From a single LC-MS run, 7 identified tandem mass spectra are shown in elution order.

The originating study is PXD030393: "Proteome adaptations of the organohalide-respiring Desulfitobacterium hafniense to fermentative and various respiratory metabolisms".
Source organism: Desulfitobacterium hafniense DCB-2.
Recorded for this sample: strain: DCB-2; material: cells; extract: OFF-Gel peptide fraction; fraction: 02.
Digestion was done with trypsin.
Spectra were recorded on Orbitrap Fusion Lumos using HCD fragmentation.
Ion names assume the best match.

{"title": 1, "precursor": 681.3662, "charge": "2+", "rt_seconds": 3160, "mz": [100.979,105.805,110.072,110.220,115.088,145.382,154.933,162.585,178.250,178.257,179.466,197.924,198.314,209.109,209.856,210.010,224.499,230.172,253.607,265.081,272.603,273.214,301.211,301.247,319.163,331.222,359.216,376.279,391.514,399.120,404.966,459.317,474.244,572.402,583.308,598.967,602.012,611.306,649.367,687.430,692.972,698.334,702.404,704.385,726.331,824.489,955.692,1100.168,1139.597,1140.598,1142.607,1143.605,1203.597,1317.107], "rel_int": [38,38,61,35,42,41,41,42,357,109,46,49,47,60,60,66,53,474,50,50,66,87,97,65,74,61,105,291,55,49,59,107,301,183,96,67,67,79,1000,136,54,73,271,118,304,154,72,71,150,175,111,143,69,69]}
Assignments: [(376.279, "y1 +K[TMT6plex]"), (359.216, "b1 +[TMT6plex]-E"), (474.244, "b2 +D"), (611.306, "b3 +H"), (726.331, "b4 +D"), (459.317, "y2-CH4SO"), (572.402, "y3-CH4SO"), (687.430, "y4-CH4SO"), (824.489, "y5-CH4SO"), (331.222, "a1"), (583.308, "a3"), (698.334, "a4"), (649.367, "precursor-CH4SO++"), (110.072, "immonium H"), (230.172, "cleaved tag")]
Plausible peptides:
  [TMT6plex]-EDHDLM[Oxidation]K[TMT6plex], probability 0.95
Cleavages seen: 5 of 6

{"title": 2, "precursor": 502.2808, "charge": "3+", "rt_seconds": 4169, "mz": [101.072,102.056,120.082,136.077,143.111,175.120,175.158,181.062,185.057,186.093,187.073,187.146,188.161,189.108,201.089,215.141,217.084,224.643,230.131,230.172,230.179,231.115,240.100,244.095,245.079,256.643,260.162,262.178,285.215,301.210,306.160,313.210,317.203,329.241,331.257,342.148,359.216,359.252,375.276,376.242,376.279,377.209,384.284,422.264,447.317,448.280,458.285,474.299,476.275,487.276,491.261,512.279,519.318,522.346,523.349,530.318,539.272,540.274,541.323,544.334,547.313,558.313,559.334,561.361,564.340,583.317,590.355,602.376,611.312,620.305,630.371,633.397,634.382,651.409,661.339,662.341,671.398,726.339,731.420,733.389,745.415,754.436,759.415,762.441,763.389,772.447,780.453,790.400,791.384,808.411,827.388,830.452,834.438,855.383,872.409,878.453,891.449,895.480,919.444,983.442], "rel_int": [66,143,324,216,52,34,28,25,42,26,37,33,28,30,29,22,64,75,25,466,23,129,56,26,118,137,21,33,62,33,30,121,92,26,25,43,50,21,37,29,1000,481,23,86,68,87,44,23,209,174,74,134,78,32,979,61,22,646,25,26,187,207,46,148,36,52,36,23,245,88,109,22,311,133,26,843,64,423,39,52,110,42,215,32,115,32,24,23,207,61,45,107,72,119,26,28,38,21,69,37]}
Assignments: [(175.120, "y1 +R"), (491.261, "y4 +NTT"), (620.305, "y5 +E"), (733.389, "y6 +L"), (834.438, "y7 +T"), (359.216, "b1 +[TMT6plex]-E"), (487.276, "b2 +Q"), (558.313, "b3 +A"), (671.398, "b4 +L"), (772.447, "b5 +T"), (754.436, "b5-H2O"), (530.318, "a3"), (101.072, "immonium Q"), (102.056, "immonium E"), (230.172, "cleaved tag")]
Plausible peptides:
  [TMT6plex]-EQALTLENTTR, probability 0.90
Cleavages seen: 8 of 10
Probably co-isolated: [TMT6plex]-M[Oxidation]YADEQFK[TMT6plex] (3+), giving y1 376.279, y2 523.349, b2 540.274, b3 611.312, y3 651.409, b4 726.339, y4 780.453, b5 855.383, y5 895.480, b6 983.442

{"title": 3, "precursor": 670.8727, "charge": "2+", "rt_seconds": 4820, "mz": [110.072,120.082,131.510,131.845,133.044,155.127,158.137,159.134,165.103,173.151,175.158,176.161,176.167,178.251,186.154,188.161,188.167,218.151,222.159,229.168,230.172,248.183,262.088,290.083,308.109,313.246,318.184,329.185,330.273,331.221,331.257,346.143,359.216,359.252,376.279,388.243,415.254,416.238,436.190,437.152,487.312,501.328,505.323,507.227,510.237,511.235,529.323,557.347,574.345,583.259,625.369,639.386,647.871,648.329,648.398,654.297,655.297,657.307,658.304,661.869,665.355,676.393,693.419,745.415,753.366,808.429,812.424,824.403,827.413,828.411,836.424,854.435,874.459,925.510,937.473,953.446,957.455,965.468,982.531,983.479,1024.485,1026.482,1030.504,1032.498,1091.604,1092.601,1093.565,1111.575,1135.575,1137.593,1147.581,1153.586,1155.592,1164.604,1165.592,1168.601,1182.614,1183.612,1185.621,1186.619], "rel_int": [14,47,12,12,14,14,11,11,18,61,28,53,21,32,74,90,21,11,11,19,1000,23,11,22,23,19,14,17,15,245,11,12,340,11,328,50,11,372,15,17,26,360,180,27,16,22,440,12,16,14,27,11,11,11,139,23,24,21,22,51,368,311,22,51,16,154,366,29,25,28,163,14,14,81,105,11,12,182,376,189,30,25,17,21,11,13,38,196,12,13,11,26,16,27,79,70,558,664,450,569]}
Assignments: [(376.279, "y1 +K[TMT6plex]"), (505.323, "y2 +E"), (665.355, "y3 +C[Carbamidomethyl]"), (812.424, "y4 +F"), (925.510, "y5 +L"), (982.531, "y6 +G"), (359.216, "b1 +[TMT6plex]-E"), (416.238, "b2 +G"), (529.323, "b3 +L"), (676.393, "b4 +F"), (836.424, "b5 +C[Carbamidomethyl]"), (965.468, "b6 +E"), (359.252, "y1-NH3"), (487.312, "y2-H2O"), (648.329, "y3-NH3"), (331.221, "a1"), (388.243, "a2"), (501.328, "a3"), (648.398, "a4"), (808.429, "a5"), (937.473, "a6"), (661.869, "precursor-H2O++"), (262.088, "int C[Carbamidomethyl]E-CO"), (290.083, "int C[Carbamidomethyl]E"), (308.109, "int FC[Carbamidomethyl]"), (318.184, "int GLF"), (437.152, "int FC[Carbamidomethyl]E"), (120.082, "immonium F"), (133.044, "immonium C(cam)"), (230.172, "cleaved tag")]
Plausible peptides:
  [TMT6plex]-EGLFC[Carbamidomethyl]EK[TMT6plex], probability 0.99
Cleavages seen: 6 of 6

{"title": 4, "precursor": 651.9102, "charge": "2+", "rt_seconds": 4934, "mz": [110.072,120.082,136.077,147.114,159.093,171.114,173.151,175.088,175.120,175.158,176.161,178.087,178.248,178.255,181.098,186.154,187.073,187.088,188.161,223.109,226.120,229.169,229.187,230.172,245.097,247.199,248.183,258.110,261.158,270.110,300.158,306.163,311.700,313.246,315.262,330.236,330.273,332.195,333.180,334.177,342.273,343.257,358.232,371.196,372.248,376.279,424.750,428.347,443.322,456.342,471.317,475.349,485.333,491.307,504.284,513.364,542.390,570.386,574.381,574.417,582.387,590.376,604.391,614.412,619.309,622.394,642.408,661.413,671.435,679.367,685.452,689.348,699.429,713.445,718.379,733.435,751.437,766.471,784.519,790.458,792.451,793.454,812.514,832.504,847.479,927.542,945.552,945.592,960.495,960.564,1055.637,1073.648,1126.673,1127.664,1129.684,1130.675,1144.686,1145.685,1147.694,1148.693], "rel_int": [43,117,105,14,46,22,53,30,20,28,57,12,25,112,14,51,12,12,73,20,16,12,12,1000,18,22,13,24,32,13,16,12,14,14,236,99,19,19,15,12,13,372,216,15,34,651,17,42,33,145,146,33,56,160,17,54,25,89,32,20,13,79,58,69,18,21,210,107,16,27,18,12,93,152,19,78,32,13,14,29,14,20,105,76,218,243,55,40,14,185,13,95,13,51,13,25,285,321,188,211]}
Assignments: [(376.279, "y1 +K[TMT6plex]"), (491.307, "y2 +D"), (590.376, "y3 +V"), (661.413, "y4 +A"), (790.458, "y5 +E"), (847.479, "y6 +G"), (960.564, "y7 +I"), (343.257, "b1 +[TMT6plex]-L"), (456.342, "b2 +I"), (513.364, "b3 +G"), (642.408, "b4 +E"), (713.445, "b5 +A"), (812.514, "b6 +V"), (927.542, "b7 +D"), (315.262, "a1"), (428.347, "a2"), (614.412, "a4"), (685.452, "a5"), (784.519, "a6"), (258.110, "int GEA"), (300.158, "int IGE"), (371.196, "int IGEA"), (230.172, "cleaved tag")]
Plausible peptides:
  [TMT6plex]-LIGEAVDK[TMT6plex], probability 0.99
Cleavages seen: 7 of 7

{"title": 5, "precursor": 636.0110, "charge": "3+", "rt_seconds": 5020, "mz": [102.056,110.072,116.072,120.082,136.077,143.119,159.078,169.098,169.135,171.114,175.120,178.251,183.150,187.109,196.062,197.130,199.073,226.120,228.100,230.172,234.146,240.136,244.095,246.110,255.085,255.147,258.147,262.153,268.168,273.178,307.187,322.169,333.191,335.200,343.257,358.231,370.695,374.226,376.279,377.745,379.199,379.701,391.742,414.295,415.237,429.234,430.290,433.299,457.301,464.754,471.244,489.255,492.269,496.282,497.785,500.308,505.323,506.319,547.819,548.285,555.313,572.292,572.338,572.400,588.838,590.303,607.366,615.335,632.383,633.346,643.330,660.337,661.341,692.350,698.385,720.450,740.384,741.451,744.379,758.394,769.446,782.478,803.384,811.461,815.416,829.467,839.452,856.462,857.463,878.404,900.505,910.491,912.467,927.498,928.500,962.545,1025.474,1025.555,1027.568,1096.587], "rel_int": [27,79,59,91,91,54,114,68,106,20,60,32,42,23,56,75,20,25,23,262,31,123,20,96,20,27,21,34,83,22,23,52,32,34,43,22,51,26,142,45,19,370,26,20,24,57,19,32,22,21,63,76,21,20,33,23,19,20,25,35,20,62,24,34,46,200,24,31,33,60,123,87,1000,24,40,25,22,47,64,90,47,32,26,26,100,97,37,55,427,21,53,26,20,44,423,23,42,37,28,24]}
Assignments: [(175.120, "y1 +R"), (548.285, "y4 +EFP"), (878.404, "y7 +SQD"), (1025.474, "y8 +F"), (572.338, "b3 +[TMT6plex]-RGE"), (335.200, "b4++ +P"), (782.478, "b5 +L"), (391.742, "b5++"), (255.147, "y2-NH3"), (555.313, "b3-NH3"), (102.056, "immonium E"), (120.082, "immonium F"), (230.172, "cleaved tag")]
Plausible peptides:
  [TMT6plex]-RGEPLVFSQDEFPR, probability 0.90
Cleavages seen: 7 of 13

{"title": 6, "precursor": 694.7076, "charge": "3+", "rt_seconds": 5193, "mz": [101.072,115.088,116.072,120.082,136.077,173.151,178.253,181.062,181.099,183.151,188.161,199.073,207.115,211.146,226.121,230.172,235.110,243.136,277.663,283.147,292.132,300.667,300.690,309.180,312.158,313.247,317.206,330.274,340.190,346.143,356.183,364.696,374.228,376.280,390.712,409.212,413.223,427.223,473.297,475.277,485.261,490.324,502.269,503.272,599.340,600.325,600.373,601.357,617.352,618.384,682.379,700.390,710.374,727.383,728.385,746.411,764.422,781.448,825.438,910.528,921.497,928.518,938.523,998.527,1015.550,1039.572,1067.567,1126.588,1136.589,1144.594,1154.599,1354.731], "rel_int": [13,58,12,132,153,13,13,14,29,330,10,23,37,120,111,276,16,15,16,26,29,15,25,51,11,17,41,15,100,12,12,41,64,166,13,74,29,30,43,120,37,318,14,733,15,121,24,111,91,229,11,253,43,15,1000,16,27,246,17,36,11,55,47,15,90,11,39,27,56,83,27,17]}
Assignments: [(376.280, "y1 +K[TMT6plex]"), (490.324, "y2 +N"), (618.384, "y3 +Q"), (781.448, "y4 +Y"), (928.518, "y5 +F"), (1015.550, "y6 +S"), (1144.594, "y7 +E"), (1354.731, "y9 +PI"), (317.206, "b1 +[TMT6plex]-S"), (374.228, "b2 +G"), (503.272, "b3 +E"), (600.325, "b4 +P"), (728.385, "b5 +Q"), (825.438, "b6 +P"), (938.523, "b7 +I"), (1067.567, "b8 +E"), (1154.599, "b9 +S"), (473.297, "y2-NH3"), (600.373, "y3-H2O"), (601.357, "y3-NH3"), (764.422, "y4-NH3"), (998.527, "y6-NH3"), (1126.588, "y7-H2O"), (485.261, "b3-H2O"), (710.374, "b5-H2O"), (921.497, "b7-NH3"), (1136.589, "b9-H2O"), (475.277, "a3"), (700.390, "a5"), (910.528, "a7"), (1039.572, "a8"), (183.151, "int PI-CO"), (207.115, "int SF-CO"), (211.146, "int PI"), (226.121, "int PQ"), (235.110, "int SF"), (243.136, "int IE"), (292.132, "int YQ"), (340.190, "int PIE"), (427.223, "int PIES"), (101.072, "immonium Q"), (120.082, "immonium F"), (136.077, "immonium Y"), (230.172, "cleaved tag")]
Plausible peptides:
  [TMT6plex]-SGEPQPIESFYQNK[TMT6plex], probability 0.99
Cleavages seen: 13 of 13

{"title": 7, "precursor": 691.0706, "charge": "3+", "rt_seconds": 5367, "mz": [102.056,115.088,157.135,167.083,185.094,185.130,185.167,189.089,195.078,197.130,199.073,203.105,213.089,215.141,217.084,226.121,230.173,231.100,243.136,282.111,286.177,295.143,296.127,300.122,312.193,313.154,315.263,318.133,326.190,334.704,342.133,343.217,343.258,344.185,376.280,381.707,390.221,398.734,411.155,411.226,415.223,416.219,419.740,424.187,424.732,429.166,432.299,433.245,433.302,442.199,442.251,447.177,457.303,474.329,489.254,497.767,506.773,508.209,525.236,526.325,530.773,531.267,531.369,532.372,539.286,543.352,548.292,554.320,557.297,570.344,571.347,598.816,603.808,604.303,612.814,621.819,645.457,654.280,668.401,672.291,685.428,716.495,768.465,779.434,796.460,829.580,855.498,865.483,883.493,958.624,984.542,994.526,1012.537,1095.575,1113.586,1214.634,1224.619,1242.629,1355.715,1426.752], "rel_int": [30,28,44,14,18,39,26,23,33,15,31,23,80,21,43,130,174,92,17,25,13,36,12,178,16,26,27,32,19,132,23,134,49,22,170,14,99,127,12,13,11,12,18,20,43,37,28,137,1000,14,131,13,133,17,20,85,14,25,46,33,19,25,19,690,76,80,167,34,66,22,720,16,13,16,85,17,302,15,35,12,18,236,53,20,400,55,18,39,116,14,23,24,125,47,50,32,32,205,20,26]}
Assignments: [(376.280, "y1 +K[TMT6plex]"), (433.302, "y2 +G"), (532.372, "y3 +V"), (645.457, "y4 +I"), (716.495, "y5 +A"), (829.580, "y6 +I"), (958.624, "y7 +E"), (343.258, "b1 +[TMT6plex]-I"), (457.303, "b2 +N"), (571.347, "b3 +N"), (668.401, "b4 +P"), (796.460, "b5 +Q"), (883.493, "b6 +S"), (1012.537, "b7 +E"), (1113.586, "b8 +T"), (1242.629, "b9 +E"), (1355.715, "b10 +I"), (1426.752, "b11 +A"), (554.320, "b3-NH3"), (779.434, "b5-NH3"), (865.483, "b6-H2O"), (994.526, "b7-H2O"), (1095.575, "b8-H2O"), (1224.619, "b9-H2O"), (315.263, "a1"), (543.352, "a3"), (768.465, "a5"), (855.498, "a6"), (984.542, "a7"), (1214.634, "a9"), (157.135, "int IA-CO"), (185.130, "int IA"), (189.089, "int SE-CO"), (199.073, "int SE-H2O"), (203.105, "int ET-CO"), (213.089, "int ET-H2O"), (215.141, "int EI-CO"), (217.084, "int SE"), (226.121, "int PQ"), (231.100, "int ET"), (243.136, "int EI"), (295.143, "int PQS-H2O"), (300.122, "int SET-H2O"), (313.154, "int PQS"), (318.133, "int SET"), (344.185, "int TEI"), (415.223, "int TEIA"), (442.199, "int PQSE"), (447.177, "int SETE"), (672.291, "int PQSETE"), (102.056, "immonium E"), (230.173, "cleaved tag")]
Plausible peptides:
  [TMT6plex]-INNPQSETEIAIVGK[TMT6plex], probability 0.99
Cleavages seen: 14 of 14